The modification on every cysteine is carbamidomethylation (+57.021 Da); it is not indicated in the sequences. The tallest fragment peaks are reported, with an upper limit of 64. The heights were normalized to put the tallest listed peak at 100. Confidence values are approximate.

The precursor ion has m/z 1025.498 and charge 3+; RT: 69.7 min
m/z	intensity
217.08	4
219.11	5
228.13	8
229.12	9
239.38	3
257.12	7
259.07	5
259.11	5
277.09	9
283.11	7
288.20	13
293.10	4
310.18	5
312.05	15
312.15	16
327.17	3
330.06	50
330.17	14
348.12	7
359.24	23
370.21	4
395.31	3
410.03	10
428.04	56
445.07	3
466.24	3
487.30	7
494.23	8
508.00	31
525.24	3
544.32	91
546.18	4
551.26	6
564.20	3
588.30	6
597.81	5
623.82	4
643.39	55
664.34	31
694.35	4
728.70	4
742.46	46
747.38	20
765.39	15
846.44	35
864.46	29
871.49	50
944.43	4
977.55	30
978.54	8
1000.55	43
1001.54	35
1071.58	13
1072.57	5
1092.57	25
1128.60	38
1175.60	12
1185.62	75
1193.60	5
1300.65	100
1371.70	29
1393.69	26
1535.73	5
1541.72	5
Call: AGIDHGLTVIDTAEM[+15.9949]YADGGAEEVVGQAIR
How sure: 0.99
PTMs: oxidation on M15
Explained intensity: 76%
Bond coverage: 22 of 29
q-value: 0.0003
Neutral mass: 3073.472 Da
Fragment matches: 1300.65 = y13; 544.32 = y5; 1185.62 = y12; 643.39 = y6; 871.49 = y8; 742.46 = y7; 1000.55 = y9; 1128.60 = y11; 846.44 = b9-H2O; 664.34 = b7; 977.55 = b10; 864.46 = b9; 1371.70 = y14; 1393.69 = b14; 1092.57 = b11; 359.24 = y3; 747.38 = b8-H2O; 312.15 = internal IDT-H2O; 765.39 = b8; 330.17 = internal IDT; 288.20 = y2; 1071.58 = y10; 1175.60 = b12-H2O; 229.12 = internal ID; 277.09 = internal EM[+15.9949]; 494.23 = b5; 487.30 = y4; 348.12 = internal AEM[+15.9949]; 257.12 = internal GQA; 588.30 = b12-H2O²⁺; 551.26 = b6; 259.07 = internal EM[+15.9949]-H2O; 1193.60 = b12; 217.08 = internal DT; 623.82 = b13-H2O²⁺; 370.21 = internal GQAI; 466.24 = a5

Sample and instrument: Digestion protease: trypsin.